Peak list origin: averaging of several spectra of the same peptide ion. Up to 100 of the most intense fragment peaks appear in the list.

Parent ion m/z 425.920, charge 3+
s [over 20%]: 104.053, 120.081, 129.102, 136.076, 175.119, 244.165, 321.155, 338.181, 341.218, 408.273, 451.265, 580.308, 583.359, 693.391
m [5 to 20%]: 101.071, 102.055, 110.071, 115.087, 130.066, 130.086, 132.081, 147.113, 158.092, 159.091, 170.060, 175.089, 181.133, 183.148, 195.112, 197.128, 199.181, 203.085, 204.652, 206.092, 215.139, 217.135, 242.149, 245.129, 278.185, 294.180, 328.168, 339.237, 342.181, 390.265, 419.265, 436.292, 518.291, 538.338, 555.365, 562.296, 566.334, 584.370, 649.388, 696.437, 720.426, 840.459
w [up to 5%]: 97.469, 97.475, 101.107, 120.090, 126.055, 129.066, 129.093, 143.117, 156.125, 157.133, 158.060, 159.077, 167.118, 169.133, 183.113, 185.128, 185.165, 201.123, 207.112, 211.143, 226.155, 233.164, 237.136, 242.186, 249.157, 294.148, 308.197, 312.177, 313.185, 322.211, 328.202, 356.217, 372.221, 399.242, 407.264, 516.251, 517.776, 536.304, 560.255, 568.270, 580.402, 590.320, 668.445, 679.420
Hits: {"KLPPFIEIYR": 0.99}
Mods: none; Protein match: Acetylornithine deacetylase (argE, P23908); Protein positions: 4-13; Order taken from the database: K1-L2
Identified fragments: y1 (175.119) | y2 (338.181) | y3 (451.265) | y4 (580.308) | y5 (693.391) | y6 (840.459) | b2 (242.186) | b3 (339.237) | b4 (436.292) | b5 (583.359) | b6 (696.437) | y1-NH3 (158.092) | y2-NH3 (321.155) | y4-H2O (562.296) | b3-NH3 (322.211) | b4-NH3 (419.265) | b5-NH3 (566.334) | b6-NH3 (679.420) | a1 (101.107) | a5 (555.365) | a6 (668.445) | int. PP-CO (167.118) | int. LP-CO (183.148) | int. PP (195.112) | int. LP (211.143) | int. PF-CO (217.135) | int. PF (245.129) | int. LPP (308.197) | int. PPF (342.181) | int. IEI (356.217) | immonium E (102.055) | immonium F (120.081) | immonium Y (136.076) | b5 isotope (584.370)

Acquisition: Material from Escherichia coli was analysed. Spectra were acquired by HCD fragmentation.